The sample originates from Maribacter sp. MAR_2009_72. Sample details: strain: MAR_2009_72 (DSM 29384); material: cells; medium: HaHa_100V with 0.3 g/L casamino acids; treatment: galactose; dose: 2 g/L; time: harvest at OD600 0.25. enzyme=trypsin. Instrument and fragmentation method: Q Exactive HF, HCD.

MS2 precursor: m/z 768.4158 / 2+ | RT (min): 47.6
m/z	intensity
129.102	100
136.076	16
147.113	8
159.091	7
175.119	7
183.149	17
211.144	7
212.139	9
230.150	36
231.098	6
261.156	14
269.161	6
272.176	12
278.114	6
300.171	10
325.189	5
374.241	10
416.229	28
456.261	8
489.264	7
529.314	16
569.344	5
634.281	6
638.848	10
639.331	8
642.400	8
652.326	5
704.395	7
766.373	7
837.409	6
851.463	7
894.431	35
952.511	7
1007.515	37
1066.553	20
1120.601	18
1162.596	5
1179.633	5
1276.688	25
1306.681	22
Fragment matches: 129.102 (y1-H2O), 136.076 (immonium Y), 147.113 (y1), 159.091 (immonium W), 212.139 (b2-H2O), 230.150 (b2), 261.156 (y2), 272.176 (WI-CO internal), 278.114 (NY internal), 300.171 (WI internal), 374.241 (y3), 416.229 (b3), 489.264 (y4), 529.314 (b4), 642.400 (b5), 652.326 (y5), 766.373 (y6), 837.409 (y7), 894.431 (y8), 1007.515 (y9), 1120.601 (y10), 1162.596 (b10), 1306.681 (y11)
Best candidate: TKWILGANYDINK
Est. probability: 0.99
Monoisotopic mass: 1534.8144 Da | Precursor mass error: +1.7 ppm | Bond coverage: 11 of 12 | Neutral mass: 1534.817 Da | Order not shown by the fragments: T1-K2